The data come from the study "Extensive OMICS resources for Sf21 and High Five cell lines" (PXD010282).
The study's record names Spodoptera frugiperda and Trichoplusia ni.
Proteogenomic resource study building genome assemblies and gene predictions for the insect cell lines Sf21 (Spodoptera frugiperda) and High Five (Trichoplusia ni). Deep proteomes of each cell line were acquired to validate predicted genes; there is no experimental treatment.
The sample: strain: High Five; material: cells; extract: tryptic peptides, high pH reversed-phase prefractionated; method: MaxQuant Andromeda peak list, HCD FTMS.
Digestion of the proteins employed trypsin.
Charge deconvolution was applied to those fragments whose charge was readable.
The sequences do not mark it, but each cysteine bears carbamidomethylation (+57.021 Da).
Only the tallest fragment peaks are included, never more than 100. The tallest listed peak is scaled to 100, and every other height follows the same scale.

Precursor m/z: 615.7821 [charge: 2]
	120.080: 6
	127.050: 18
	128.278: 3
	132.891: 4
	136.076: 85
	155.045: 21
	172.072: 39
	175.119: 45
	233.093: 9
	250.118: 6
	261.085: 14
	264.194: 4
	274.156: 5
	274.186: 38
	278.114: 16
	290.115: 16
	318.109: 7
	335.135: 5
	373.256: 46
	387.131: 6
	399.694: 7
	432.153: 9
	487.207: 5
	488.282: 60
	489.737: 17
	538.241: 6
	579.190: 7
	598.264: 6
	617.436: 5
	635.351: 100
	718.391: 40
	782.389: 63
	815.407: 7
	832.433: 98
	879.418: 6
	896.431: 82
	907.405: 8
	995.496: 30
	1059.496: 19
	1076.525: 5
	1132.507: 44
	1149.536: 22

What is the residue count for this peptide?
Length: 10 residues.

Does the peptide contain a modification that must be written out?
Yes; oxidation on M5.

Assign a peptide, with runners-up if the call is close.
1. GNYNM(+15.99)FDVVR, probability 0.99

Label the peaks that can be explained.
- 175.119: y1 +R
- 274.186: y2 +V
- 373.256: y3 +V
- 488.282: y4 +D
- 635.351: y5 +F
- 782.389: y6 +M(+15.99)
- 896.431: y7 +N
- 1059.496: y8 +Y
- 172.072: b2 +GN
- 335.135: b3 +Y
- 718.391: y6-CH4SO
- 832.433: y7-CH4SO
- 995.496: y8-CH4SO
- 155.045: b2-NH3
- 318.109: b3-NH3
- 432.153: b4-NH3
- 579.190: b5-NH3
- 250.118: NY-CO internal
- 278.114: NY internal
- 120.080: immonium F
- 136.076: immonium Y